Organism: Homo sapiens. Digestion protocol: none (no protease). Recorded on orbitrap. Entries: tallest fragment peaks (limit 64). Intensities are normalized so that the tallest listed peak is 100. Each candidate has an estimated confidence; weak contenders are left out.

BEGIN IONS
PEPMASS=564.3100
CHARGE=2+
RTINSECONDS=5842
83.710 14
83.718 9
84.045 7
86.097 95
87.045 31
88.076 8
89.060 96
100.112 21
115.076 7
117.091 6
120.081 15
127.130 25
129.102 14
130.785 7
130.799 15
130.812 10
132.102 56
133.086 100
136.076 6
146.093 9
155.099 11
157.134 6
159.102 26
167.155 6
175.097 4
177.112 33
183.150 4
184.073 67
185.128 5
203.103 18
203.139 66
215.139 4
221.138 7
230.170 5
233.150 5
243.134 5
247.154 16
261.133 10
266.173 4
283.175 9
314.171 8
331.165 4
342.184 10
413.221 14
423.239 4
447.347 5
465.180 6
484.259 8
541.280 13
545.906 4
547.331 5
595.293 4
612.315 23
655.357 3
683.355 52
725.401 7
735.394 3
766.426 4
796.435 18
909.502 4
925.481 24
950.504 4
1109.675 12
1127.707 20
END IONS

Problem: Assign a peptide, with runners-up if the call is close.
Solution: APMLAQALEAL
Assignment confidence: 0.99

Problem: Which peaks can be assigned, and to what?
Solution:
* 84.05 = Imm-E-H2O
* 86.10 = Imm-L/I
* 132.10 = y1
* 185.13 = y2-H2O
* 203.14 = y2
* 314.17 = y3-H2O
* 342.18 = internal PML
* 413.22 = b4
* 484.26 = b5
* 541.28 = internal PMLAQ
* 595.29 = b6-NH3
* 612.32 = b6
* 655.36 = a7
* 683.36 = b7
* 796.44 = b8
* 925.48 = b9

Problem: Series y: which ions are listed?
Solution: y1 and y2.